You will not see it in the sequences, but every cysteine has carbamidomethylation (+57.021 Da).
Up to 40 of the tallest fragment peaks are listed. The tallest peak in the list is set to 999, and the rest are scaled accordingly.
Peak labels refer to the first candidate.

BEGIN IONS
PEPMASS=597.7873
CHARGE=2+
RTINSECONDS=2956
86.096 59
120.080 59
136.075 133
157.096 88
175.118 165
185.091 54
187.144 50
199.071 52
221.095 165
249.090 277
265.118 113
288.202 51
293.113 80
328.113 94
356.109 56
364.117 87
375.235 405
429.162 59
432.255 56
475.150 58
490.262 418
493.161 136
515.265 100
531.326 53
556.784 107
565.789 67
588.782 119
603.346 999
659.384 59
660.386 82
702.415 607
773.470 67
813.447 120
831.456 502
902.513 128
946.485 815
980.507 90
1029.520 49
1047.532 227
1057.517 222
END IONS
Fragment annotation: 603.346 y5, 946.485 y8, 702.415 y6, 831.456 y7, 490.262 y4, 375.235 y3, 249.090 b2, 1047.532 y9, 175.118 y1, 221.095 a2, 493.161 b4, 813.447 y7-H2O, 588.782 parent-H2O++, 515.265 y9-H2O++, 364.117 b3, 565.789 parent-CH4SO++, 429.162 b4-CH4SO, 86.096 imm(L/I), 475.150 b4-H2O, 185.091 b2-CH4SO, 288.202 y2, 1029.520 y9-H2O
Possible peptides:
1) M[Oxidation]TDEVLDSIR, 0.99
Mods: oxidation on M1
Theoretical neutral mass: 1193.5598 Da
Precursor mass error: +0.2 ppm
Explained intensity: 78%
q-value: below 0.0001
Protein: Peptide deformylase (KIW84_035079, A0A9D4Y5R4)
Species: Pisum sativum
Measured neutral mass: 1193.560 Da

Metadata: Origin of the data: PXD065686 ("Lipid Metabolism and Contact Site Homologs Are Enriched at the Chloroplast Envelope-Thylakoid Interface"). This one is from Lathyrus oleraceus. Proteins were digested with trypsin. Measurements were performed with Orbitrap Eclipse as the instrument.